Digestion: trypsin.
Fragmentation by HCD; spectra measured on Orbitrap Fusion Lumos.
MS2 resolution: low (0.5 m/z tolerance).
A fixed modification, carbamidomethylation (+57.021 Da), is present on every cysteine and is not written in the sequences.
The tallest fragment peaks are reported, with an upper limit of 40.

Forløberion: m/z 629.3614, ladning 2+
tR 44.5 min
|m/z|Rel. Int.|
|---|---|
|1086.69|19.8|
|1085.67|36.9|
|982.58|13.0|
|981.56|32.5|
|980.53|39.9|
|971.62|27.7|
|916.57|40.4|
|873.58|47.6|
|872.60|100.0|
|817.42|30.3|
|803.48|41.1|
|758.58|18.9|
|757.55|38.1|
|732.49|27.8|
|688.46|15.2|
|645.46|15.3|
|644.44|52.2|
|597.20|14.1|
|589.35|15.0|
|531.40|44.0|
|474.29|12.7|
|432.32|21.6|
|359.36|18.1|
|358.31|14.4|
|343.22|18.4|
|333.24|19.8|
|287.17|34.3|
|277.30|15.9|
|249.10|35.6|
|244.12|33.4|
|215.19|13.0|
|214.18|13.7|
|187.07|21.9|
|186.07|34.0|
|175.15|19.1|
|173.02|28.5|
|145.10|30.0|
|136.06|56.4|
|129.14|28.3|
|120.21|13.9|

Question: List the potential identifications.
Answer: TANVDLIVVGTR - 99%

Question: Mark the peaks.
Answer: a2 = 145.10 | b2 = 173.02 | y1 = 175.15 | b3 = 287.17 | y3 = 333.24 | a4 = 358.31 | y4 = 432.32 | y5 = 531.40 | y6 = 644.44 | y6 M+1 = 645.46 | y7 = 757.55 | y7 M+1 = 758.58 | y8 = 872.60 | y8 M+1 = 873.58 | y9 = 971.62 | y10 = 1085.67 | y10 M+1 = 1086.69

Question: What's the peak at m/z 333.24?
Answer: m/z 333.24 is labelled y3, which refers to the last 3 residues (GTR), charge 1+.